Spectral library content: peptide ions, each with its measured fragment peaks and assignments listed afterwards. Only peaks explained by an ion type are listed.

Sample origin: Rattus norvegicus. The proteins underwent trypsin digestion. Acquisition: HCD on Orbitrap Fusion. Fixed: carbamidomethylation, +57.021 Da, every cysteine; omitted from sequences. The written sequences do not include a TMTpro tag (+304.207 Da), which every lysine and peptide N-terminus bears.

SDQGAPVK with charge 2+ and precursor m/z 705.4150
305.214 20 tag ion
392.246 13 b1
451.320 67 y1
507.273 31 b2
550.386 5 y2
607.337 4 a3
635.331 19 b3
647.440 100 y3
692.352 29 b4
696.903 3 precursor-NH3++
718.477 10 y4
735.395 23 a5
763.390 66 b5
775.499 13 y5
860.442 9 b6
886.531 9 y6-NH3
903.556 6 y6
959.508 17 b7
1018.583 6 y7
Est. probability: 99%

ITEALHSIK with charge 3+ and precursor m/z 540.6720
197.104 6 int(HS-CO)
207.088 5 int(HS-H2O)
223.155 2 int(LH-CO)
225.098 16 int(HS)
231.098 2 int(TE)
251.150 5 int(LH)
302.135 6 int(TEA)
305.215 20 tag ion
320.172 5 int(LHS-H2O)
338.183 6 int(LHS)
385.746 8 y4-H2O++
390.305 13 a1
394.751 7 y4++
418.299 35 b1
451.320 50 y1
485.289 10 b6++
501.336 5 b2-H2O
519.347 18 b2
519.800 2 b7-H2O++
528.804 2 b7++
564.405 30 y2
620.395 10 a3
630.379 3 b3-H2O
633.426 5 y3-H2O
648.390 68 b3
651.437 49 y3
691.432 8 a4
719.427 100 b4
770.483 6 y4-H2O
788.495 14 y4
804.515 6 a5
832.510 39 b5
901.581 2 y5
Est. probability: 99%

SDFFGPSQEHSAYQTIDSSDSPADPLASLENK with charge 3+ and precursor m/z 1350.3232
183.149 9 int(PL-CO)
211.144 12 int(PL)
282.181 16 int(PLA)
284.124 28 int(PAD)
305.214 37 tag ion
371.156 10 int(DSPA)
392.246 19 b1
451.320 73 y1
507.273 80 b2
565.363 78 y2
588.351 13 y8++
626.346 9 a3
654.341 42 b3
694.405 71 y3
718.842 51 b10++
753.353 28 b11-H2O++
762.358 68 b11++
773.415 22 a4
788.871 49 b12-H2O++
797.876 47 b12++
801.409 49 b4
807.489 35 y4
858.431 59 b5
870.901 9 b13-NH3++
879.408 45 b13++
894.520 77 y5
943.436 38 b14++
965.558 46 y6
984.954 34 b15-H2O++
985.456 46 b15-NH3++
993.959 8 b15++
994.462 11 b15++ isotope
1042.513 10 b7
1078.641 11 y7
1108.015 20 b17++
1143.026 8 b18-NH3++
1157.681 9 y8-H2O
1170.573 14 b8
1175.694 100 y8
1244.052 8 b20-NH3++
1252.561 16 b20++
1287.072 9 b21-H2O++
1299.615 34 b9
1436.678 8 b10
1458.810 14 y11
Est. probability: 99%

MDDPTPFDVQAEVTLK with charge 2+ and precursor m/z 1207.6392
120.081 3 Imm-F
305.214 25 tag ion
329.145 3 int(QAE)
360.155 23 int(PFD)
408.259 6 a1
436.254 16 b1
451.319 56 y1
459.224 6 int(PFDV)
551.281 27 b2
558.255 4 int(PTPFD)
564.403 21 y2
587.281 5 int(PFDVQ)
648.297 4 b3-H2O
658.319 4 int(PFDVQA)
665.451 24 y3
666.308 100 b3
763.360 3 b4
764.519 16 y4
767.425 3 y11-NH3++
836.412 4 a5
846.398 4 b5-H2O
864.408 28 b5
893.561 10 y5
964.599 11 y6
1092.656 8 y7
1191.726 3 y8
1199.133 3 precursor-NH3++
1223.555 15 b8
1306.753 3 y9
1322.625 6 b9
1550.875 6 y11
1748.973 4 y13
Est. probability: 99%